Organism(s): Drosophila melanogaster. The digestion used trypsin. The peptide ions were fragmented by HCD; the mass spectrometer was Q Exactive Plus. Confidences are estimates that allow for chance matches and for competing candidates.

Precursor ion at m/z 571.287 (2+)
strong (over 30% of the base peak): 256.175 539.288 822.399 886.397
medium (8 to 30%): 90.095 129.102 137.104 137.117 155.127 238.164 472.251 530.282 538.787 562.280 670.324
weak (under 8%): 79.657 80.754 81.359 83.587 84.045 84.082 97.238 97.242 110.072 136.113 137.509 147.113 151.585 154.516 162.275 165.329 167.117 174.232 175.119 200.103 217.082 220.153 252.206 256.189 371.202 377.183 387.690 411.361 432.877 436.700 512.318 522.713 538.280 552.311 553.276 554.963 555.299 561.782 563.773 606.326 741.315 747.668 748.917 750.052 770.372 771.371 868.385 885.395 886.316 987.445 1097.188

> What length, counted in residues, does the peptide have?
Its length is 9 residues.

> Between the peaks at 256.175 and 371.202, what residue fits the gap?
Measured gap 115.027 versus residue mass 115.027: a match to aspartate (D).

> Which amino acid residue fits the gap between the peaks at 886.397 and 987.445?
gap=101.048; residue=threonine (T); residue mass=101.048

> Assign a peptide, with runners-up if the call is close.
R[+10.0083]IM[+15.9949]QDTDTK[+8.0142]
Confidence: 99%
Alternative assignments: nothing close

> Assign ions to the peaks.
y_1 (155.127), y_2 (256.175), y_3 (371.202), y_4 (472.251), b_4 (555.299), b_5 (670.324), b_6 (771.371), b_7 (886.397), b_8 (987.445), y_1-H2O (137.117), y_2-H2O (238.164), b_5-CH4SO (606.326), b_6-H2O(2+) (377.183), b_7-CH4SO (822.399), b_7-H2O (868.385), a_2 (252.206), precursor-CH4SO(2+) (539.288), precursor-H2O(2+) (562.280), int DT (217.082), Q-NH3 immonium (84.045)

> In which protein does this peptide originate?
IGF-II mRNA-binding protein, isoform L (Imp, M9NF14), residues 254 to 262.

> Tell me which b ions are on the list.
b4, b5, b6, b7 and b8.

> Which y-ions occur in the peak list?
y1, y2, y3 and y4.

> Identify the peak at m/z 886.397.
The identity of the m/z 886.397 peak is b_7: the first 7 residues (RIMQDTD), charge 1+.